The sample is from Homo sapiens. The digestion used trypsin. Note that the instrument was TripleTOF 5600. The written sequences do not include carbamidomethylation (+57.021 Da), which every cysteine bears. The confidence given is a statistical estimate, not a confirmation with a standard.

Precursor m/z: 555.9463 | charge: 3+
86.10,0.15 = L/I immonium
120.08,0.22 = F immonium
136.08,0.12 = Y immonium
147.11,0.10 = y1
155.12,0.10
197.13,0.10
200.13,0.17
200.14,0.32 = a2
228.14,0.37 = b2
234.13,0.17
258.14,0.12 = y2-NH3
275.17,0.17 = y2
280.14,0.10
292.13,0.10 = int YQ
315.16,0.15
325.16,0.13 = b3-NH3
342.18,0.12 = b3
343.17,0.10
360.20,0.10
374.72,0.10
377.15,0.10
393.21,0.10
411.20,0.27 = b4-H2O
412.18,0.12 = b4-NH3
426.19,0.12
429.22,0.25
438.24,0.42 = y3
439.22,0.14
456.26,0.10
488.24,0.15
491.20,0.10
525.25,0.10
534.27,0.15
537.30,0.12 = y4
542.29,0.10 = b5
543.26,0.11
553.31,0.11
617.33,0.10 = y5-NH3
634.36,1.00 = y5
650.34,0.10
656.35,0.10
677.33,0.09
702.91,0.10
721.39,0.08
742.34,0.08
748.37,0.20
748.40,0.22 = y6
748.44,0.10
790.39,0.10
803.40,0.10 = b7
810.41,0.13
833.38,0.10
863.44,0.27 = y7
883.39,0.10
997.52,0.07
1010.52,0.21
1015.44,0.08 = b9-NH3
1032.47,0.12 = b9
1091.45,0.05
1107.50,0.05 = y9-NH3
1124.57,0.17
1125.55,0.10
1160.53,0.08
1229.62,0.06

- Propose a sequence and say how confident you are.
  NINSINFDNPVYQK (prob. 0.99)

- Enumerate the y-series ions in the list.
  y1, y2, y3, y4, y5, y6 and y7.

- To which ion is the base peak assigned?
  Peak at m/z 634.36, assigned y5: the last 5 residues (PVYQK), charge 1+.

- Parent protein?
  Low-density lipoprotein receptor (LDLR, P01130), residues 817 to 830.